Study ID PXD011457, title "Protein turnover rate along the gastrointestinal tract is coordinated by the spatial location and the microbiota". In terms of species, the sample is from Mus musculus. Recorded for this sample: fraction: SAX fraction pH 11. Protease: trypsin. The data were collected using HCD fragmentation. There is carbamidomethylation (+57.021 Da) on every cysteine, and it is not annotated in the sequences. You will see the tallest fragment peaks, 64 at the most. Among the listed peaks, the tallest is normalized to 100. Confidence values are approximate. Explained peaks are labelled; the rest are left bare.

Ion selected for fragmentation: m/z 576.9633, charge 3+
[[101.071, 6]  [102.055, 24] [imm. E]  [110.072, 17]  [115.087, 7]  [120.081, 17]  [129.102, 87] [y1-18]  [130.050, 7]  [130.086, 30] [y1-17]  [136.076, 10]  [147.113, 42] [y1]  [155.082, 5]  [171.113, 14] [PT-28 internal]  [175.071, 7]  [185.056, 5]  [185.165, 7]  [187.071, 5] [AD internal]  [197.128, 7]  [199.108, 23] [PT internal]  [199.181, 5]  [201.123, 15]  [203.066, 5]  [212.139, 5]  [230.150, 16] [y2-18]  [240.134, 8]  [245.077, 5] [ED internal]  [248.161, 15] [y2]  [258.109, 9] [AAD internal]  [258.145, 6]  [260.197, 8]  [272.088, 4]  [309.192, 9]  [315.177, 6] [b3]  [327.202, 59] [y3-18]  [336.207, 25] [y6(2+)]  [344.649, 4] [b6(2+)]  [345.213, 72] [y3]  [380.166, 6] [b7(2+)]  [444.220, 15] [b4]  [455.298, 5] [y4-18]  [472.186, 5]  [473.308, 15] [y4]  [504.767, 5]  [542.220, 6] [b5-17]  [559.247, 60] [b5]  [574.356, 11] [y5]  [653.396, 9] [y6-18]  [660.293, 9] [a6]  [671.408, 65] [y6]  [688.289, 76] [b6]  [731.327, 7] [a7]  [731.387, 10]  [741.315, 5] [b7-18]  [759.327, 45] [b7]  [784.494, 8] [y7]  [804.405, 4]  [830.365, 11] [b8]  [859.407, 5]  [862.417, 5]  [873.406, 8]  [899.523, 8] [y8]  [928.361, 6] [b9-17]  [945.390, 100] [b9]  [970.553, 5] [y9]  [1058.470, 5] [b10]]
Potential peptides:
1. RSAEDEAADLPTKPTK [99%]
Modifications: none; Calculated monoisotopic mass: 1727.8690 Da; Mass error: -0.5 ppm; Share of listed intensity explained: 82%; Taxon: Mus musculus; Residues whose order the peaks leave open: R1-A3